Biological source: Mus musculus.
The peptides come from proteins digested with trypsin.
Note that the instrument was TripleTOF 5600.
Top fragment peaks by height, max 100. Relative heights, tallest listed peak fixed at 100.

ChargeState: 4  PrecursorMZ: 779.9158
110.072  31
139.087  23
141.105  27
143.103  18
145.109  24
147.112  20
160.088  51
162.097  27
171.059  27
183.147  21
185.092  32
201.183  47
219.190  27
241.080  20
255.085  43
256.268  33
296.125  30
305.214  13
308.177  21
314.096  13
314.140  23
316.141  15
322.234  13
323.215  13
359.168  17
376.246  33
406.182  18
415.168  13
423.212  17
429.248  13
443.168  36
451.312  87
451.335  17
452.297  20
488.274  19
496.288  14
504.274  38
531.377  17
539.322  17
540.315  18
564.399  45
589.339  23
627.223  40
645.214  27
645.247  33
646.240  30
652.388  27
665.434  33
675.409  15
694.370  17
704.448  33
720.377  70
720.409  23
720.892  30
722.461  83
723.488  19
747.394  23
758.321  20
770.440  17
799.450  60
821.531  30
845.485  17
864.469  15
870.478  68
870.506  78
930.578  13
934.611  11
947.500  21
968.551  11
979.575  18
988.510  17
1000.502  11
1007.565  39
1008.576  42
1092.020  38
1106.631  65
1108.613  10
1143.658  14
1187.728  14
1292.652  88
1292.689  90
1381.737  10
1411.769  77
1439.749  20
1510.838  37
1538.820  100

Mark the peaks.
451.31 y1 +K(itraq8)
564.40 y2 +L
665.43 y3 +T
722.46 y4 +G
821.53 y5 +V
934.61 y6 +L
376.25 b1 +(itraq8)-A
539.32 b2 +Y
652.39 b3 +L
799.45 b4 +F
870.51 b5 +A
1007.57 b6 +H
504.27 b6 2+
1106.63 b7 +V
589.34 b8 2+ +A
1292.69 b9 +D
1439.75 b10 +F
720.38 b10 2+
1538.82 b11 +V
1092.02 b17 2+
704.45 y4-H2O
110.07 Imm-H
1008.58 b6 13C

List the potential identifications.
(itraq8)-AYLFAHVADFVPSEESDLVGTLK(itraq8)
P(correct): 0.99